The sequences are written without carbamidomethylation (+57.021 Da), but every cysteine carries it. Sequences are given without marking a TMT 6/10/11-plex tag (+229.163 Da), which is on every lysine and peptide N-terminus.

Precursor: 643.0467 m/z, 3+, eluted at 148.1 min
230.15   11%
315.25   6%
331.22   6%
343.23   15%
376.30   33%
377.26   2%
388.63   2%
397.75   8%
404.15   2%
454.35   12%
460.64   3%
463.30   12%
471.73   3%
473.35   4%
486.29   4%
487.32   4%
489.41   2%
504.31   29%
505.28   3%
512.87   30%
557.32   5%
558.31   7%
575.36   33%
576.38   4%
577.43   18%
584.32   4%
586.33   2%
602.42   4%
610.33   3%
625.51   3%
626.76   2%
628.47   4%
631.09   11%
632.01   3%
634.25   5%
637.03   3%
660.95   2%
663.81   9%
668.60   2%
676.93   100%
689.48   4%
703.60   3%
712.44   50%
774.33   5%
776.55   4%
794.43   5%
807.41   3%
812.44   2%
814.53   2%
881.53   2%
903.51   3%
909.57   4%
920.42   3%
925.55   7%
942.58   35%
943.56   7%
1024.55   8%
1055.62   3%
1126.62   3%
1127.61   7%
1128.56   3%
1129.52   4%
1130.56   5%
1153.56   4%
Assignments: {"676.93": "b11^2", "712.44": "b12^2", "575.36": "y3", "376.30": "y1", "512.87": "b8^2", "504.31": "y2", "577.43": "b9^2", "454.35": "b7-18^2", "463.30": "b7^2", "1024.55": "b8", "925.55": "b7", "331.22": "b1", "794.43": "b6-18", "557.32": "y3-18", "776.55": "b13^2", "576.38": "y3+i", "487.32": "y2-17", "1153.56": "b9", "486.29": "y2-18", "903.51": "y6", "505.28": "y2+i", "377.26": "y1+i", "812.44": "b6"}
Match: TPPLSSLVEQAAQK
Estimated confidence: 99%
PTMs: only the fixed ones
Error: -0.5 ppm
Intensity explained: 64%
Backbone bonds with an ion: 8 of 13
From protein: Zinc finger FYVE domain-containing protein 26 (ZFYVE26, Q68DK2)
Position in protein: 1105-1118
Order taken from the database: P2-S6, Q10-A11

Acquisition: The sample is from Homo sapiens. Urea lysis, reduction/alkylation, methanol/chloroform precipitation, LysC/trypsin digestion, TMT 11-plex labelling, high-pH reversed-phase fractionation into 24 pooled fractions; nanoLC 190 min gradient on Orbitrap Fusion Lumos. The proteins had been digested by trypsin. Recorded with CID fragmentation (instrument: Orbitrap Fusion Lumos). The fragment scans are low resolution (about ±0.5 m/z).